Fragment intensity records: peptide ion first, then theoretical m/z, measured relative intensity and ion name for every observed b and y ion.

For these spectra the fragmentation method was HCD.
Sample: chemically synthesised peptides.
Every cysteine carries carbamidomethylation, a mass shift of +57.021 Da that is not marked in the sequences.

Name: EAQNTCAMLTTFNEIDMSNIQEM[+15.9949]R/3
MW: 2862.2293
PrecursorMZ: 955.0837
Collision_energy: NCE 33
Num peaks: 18
175.119 31 y1
201.087 6 b2
322.154 28 y2
329.146 15 b3
443.188 8 b4
451.197 33 y3
544.236 14 b5
570.245 4 y9(2+)
579.255 57 y4
691.308 6 y11(2+)
692.340 23 y5
806.383 41 y6
893.415 63 y7
1024.455 45 y8
1139.482 100 y9
1252.566 36 y10
1381.609 11 y11
1495.652 13 y12

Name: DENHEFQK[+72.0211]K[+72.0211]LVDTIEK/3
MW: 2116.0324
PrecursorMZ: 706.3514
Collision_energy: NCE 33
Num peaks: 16
147.113 31 y1
276.155 28 y2
389.239 17 y3
490.287 33 y4
496.179 24 b4
605.314 60 y5
625.221 77 b5
650.794 13 b9(2+)
704.383 98 y6
772.290 43 b6
817.467 100 y7
900.348 48 b7
1017.583 44 y8
1100.464 73 b8
1217.699 8 y9
1300.580 19 b9

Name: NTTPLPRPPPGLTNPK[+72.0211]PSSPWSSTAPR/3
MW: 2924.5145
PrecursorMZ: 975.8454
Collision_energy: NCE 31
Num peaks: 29
172.108 2 y3(2+)
175.119 17 y1
216.098 30 b2
272.172 20 y2
317.146 12 b3
343.209 8 y3
414.198 1 b4
494.746 3 y9(2+)
586.788 6 y11(2+)
618.321 12 y6
621.354 1 b12(2+)
686.846 3 y12(2+)
735.373 8 y13(2+)
777.425 6 b15(2+)
780.436 6 b7
804.400 2 y7
899.460 2 y16(2+)
901.453 27 y8
974.542 2 b9
988.485 1 y9
1075.517 3 y10
1151.601 2 y21(2+)
1172.569 100 y11
1200.127 2 y22(2+)
1241.700 8 b12
1372.686 6 y12
1456.791 14 b14
1469.738 9 y13
1684.829 3 y15

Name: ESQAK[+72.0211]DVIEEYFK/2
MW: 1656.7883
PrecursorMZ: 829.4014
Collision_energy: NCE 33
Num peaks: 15
147.113 45 y1
217.082 7 b2
294.181 50 y2
345.140 14 b3
416.178 12 b4
457.245 45 y3
586.287 47 y4
657.335 7 y10(2+)
715.330 54 y5
731.321 5 b6
828.414 56 y6
927.482 37 y7
1042.509 100 y8
1242.625 59 y9
1313.662 58 y10

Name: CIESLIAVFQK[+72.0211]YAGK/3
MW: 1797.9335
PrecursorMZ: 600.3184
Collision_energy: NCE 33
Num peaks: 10
147.113 19 y1
204.134 44 y2
275.171 40 y3
438.235 66 y4
457.243 17 y7(2+)
638.351 75 y5
766.409 51 y6
913.478 100 y7
1012.546 25 y8
1083.583 19 y9

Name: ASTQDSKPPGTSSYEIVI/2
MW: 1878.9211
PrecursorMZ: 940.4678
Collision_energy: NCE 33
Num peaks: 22
132.102 16 y1
159.076 46 b2
231.170 100 y2
260.124 11 b3
388.183 30 b4
503.210 92 b5
535.759 7 b11(2+)
579.275 13 b12(2+)
590.242 46 b6
622.791 13 b13(2+)
718.337 73 b7
768.844 15 b15(2+)
815.389 38 b8
912.442 11 b9
969.464 16 b10
1070.511 34 b11
1157.543 28 b12
1162.599 61 y11
1244.575 80 b13
1407.639 14 b14
1536.681 84 b15
1649.765 7 b16

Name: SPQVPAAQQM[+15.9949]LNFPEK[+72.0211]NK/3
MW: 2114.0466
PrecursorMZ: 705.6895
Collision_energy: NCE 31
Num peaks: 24
147.113 36 y1
185.092 17 b2
261.156 16 y2
313.151 26 b3
344.187 20 y5(2+)
412.219 61 b4
417.721 10 y6(2+)
461.272 19 y3
509.272 2 b5
590.314 9 y4
651.346 12 b7
687.367 100 y5
768.380 7 y12(2+)
779.405 5 b8
803.898 1 y13(2+)
834.436 40 y6
907.463 8 b9
948.479 34 y7
984.978 3 b17(2+)
1061.563 18 y8
1167.583 1 b11
1208.598 4 y9
1281.626 2 b12
1336.657 2 y10

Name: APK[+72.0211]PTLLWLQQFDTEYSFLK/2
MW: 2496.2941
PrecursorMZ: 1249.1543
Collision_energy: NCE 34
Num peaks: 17
147.113 19 y1
169.097 10 b2
260.197 8 y2
369.213 100 b3
407.265 10 y3
494.297 12 y4
657.361 14 y5
680.398 10 b6
786.403 6 y6
887.451 50 y7
1002.478 9 y8
1149.546 13 y9
1277.605 11 y10
1405.663 11 y11
1518.747 17 y12
1704.827 18 y13
1817.911 8 y14